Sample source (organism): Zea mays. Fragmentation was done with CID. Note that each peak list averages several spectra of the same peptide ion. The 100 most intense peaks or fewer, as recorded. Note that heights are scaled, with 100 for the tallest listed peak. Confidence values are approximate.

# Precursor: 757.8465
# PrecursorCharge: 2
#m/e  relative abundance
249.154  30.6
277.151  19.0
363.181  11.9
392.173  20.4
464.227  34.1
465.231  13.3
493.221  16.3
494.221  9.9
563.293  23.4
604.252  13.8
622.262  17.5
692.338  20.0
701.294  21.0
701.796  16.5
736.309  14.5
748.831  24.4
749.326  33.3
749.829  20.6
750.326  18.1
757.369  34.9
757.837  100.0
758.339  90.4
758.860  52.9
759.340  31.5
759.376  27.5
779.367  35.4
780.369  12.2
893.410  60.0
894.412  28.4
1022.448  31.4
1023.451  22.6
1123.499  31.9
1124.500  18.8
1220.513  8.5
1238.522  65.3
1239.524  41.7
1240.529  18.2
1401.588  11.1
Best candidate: LYDTENSEVTESK (almost certain)
PTMs: none | Elemental formula: C63H99N15O28 | Order taken from the database: E11-K13
Ions assigned:
  757.837 parent++
  758.339 parent++ isotope
  1238.522 y11
  893.410 y8
  1239.524 y11 isotope
  779.367 y7
  464.227 y4
  749.326 parent-NH3++
  1123.499 y10
  1022.448 y9
  249.154 a2
  894.412 y8 isotope
  748.831 parent-H2O++
  563.293 y5
  1023.451 y9 isotope
  701.294 y12++
  749.829 parent-NH3++ isotope
  392.173 b3
  692.338 y6
  277.151 b2
  1124.500 y10 isotope
  1240.529 y11 2nd isotope
  750.326 parent-NH3++ 2nd isotope
  622.262 b5
  701.796 y12++ isotope
  493.221 b4
  736.309 b6
  604.252 b5-H2O
  465.231 a4
  780.369 y7 isotope
  363.181 y3
  1401.588 y12
  494.221 b4 isotope
  1220.513 y11-H2O